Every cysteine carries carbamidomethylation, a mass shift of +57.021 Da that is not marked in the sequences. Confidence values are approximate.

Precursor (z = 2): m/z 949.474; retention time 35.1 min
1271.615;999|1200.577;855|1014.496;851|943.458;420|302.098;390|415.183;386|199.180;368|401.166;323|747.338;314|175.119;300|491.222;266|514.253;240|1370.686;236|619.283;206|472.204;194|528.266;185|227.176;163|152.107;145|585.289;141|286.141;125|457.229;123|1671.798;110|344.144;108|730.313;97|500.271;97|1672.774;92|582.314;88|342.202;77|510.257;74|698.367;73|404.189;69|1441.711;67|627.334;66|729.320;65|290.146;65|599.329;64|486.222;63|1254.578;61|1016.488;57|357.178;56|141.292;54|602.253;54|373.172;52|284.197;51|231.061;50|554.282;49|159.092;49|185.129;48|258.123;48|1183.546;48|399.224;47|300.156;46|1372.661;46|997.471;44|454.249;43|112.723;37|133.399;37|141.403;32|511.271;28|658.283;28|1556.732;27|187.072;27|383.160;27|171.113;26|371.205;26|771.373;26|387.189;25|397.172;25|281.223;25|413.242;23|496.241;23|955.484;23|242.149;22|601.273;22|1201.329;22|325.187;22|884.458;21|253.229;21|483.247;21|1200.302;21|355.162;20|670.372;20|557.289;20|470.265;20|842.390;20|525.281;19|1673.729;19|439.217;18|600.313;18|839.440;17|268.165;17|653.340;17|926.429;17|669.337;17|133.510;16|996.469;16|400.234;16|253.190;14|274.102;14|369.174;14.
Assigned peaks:
1271.615	y10
1200.577	y9
1014.496	y8
943.458	y7
302.098	internal DDA
415.183	internal IDDA
199.180	a2
401.166	internal DDAV
747.338	y6
175.119	y1
491.222	y4
1370.686	y11
619.283	y5
528.266	b5
227.176	b2
286.141	internal DAV
457.229	b4
344.144	internal IDD
730.313	y6-NH3
500.271	a5
342.202	b3
510.257	b5-H2O
698.367	b7
404.189	y3
1441.711	y12
627.334	b6
729.320	y6-H2O
290.146	y2
1254.578	y10-NH3
357.178	internal DAVA
602.253	y5-NH3
231.061	internal DD
159.092	immonium W
258.123	internal AW
1183.546	y9-NH3
997.471	y8-NH3
454.249	internal WAK[+68.0262]
1556.732	y13
187.072	internal DA
171.113	internal AV
955.484	b9
242.149	internal AVA
601.273	y5-H2O
325.187	internal K[+68.0262]Q
884.458	b8
525.281	internal AWAK[+68.0262]
439.217	b4-H2O
268.165	internal AK[+68.0262]
926.429	y7-NH3
Best candidate: LIDDAVAWAK[+68.0262]QQSNDR, probability 0.99
Calculated monoisotopic mass: 1896.9330 Da | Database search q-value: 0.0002 | From protein: Transaldolase B (talB, P0A871) | Protein positions: 51-66 | Protein's organism: Escherichia coli | Measured neutral mass: 1896.933 Da | Order taken from the database: none

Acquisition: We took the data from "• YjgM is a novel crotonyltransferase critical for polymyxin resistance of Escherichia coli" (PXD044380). The sample under study is from Escherichia coli. Experimental condition: material: whole-cell protein; genotype: wild type; extract: crotonyl-lysine peptide enrichment. The digest was prepared with trypsin. The mass spectrometer used was Q Exactive, with HCD as the fragmentation method.